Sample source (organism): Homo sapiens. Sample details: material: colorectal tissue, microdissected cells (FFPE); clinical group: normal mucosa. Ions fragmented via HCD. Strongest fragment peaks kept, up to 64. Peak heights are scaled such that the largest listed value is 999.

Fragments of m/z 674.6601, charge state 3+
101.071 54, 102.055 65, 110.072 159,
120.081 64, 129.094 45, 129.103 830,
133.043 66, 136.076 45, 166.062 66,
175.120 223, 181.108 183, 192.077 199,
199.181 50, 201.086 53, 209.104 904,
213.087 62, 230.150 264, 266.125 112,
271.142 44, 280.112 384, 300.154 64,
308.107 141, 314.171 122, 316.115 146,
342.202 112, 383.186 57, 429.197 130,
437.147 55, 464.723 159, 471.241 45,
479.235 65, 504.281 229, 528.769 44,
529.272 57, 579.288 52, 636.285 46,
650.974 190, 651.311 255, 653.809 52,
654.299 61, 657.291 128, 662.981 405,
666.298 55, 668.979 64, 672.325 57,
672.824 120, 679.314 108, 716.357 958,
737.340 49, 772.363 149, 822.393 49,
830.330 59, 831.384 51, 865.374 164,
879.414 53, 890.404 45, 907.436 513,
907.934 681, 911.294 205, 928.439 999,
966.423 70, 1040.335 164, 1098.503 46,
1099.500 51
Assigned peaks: 175.120 [y(1)], 504.281 [y(4)], 716.357 [y(6)], 831.384 [y(7)], 928.439 [y(8)], 464.723 [y(8)(2+)], 528.769 [y(9)(2+)], 579.288 [y(10)(2+)], 672.325 [y(12)(2+)], 772.363 [y(14)(2+)], 907.436 [y(17)(2+)], 650.974 [y(18)(3+)], 209.104 [b(2)], 266.125 [b(3)], 479.235 [b(5)], 679.314 [b(7)], 865.374 [b(9)], 966.423 [b(10)], 653.809 [b(13)(2+)], 181.108 [a(2)], 668.979 [p-17(3+)], 201.086 [int AE], 213.087 [int PD], 230.150 [int TK], 271.142 [int GNV], 300.154 [int VAE], 316.115 [int EGE], 102.055 [Imm-E], 110.072 [Imm-H], 529.272 [y(9)(2+)+i], 651.311 [y(18)(3+)+i], 907.934 [y(17)(2+)+i]
Suggested sequence: AHGNVAEGETKPDPDVTER (confident)
Mods: none; Matched intensity: 64%; Backbone bonds with an ion: 12 of 18; Source protein: Hemopexin (HPX, P02790); Residues: 31-49; Order not fixed by the main ion series: N4-V5, A6-E7, G8-E9, P14-D15, V16-E18